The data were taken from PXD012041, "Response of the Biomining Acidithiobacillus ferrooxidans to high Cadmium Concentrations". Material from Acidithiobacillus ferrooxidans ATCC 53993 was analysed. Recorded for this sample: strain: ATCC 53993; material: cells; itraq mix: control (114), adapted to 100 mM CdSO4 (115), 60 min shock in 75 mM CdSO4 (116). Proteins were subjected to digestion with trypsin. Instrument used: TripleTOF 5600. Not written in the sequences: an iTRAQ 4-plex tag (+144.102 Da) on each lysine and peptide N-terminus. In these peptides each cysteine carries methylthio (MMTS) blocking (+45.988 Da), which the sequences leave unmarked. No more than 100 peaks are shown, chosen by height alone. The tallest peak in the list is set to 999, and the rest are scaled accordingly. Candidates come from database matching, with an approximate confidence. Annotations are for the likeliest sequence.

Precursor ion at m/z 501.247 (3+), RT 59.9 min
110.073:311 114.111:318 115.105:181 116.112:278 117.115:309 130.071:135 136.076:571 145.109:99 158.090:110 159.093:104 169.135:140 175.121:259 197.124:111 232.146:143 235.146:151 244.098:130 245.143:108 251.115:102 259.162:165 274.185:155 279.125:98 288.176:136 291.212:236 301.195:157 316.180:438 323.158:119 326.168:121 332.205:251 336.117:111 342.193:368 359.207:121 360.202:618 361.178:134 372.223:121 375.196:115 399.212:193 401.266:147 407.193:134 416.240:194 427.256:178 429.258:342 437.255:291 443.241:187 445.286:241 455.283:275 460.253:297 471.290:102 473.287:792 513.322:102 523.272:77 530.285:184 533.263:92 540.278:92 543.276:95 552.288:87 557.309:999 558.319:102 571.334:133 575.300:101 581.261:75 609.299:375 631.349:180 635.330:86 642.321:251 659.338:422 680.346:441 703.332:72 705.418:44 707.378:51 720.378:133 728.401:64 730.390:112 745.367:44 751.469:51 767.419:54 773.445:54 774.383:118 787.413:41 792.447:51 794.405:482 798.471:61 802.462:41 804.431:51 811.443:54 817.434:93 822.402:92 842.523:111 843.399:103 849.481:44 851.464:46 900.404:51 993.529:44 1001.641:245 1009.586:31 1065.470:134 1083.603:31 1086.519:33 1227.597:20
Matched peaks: 114.11: reporter, 115.11: reporter, 116.11: reporter, 117.12: reporter, 136.08: imm. Y, 145.11: intact tag, 158.09: y1-17, 175.12: y1, 274.19: y2, 336.12: internal-GDY, 399.21: b2-17, 416.24: b2, 437.26: y3, 552.29: y4, 609.30: y5, 642.32: b4-17, 659.34: b4, 680.35: y6, 794.41: a5, 822.40: b5, 843.40: y7, 900.40: y8, 1065.47: b8, 1086.52: y9
Suggested sequence: RDWGYAGDYVR (0.99)
Chemical formula: C65[13C]3H96N19[15N]O19
Matched intensity: 33%
Protein match: GDP-mannose 4,6-dehydratase (gmd, A0A2W1KM14)
Protein's organism: Acidithiobacillus ferrooxidans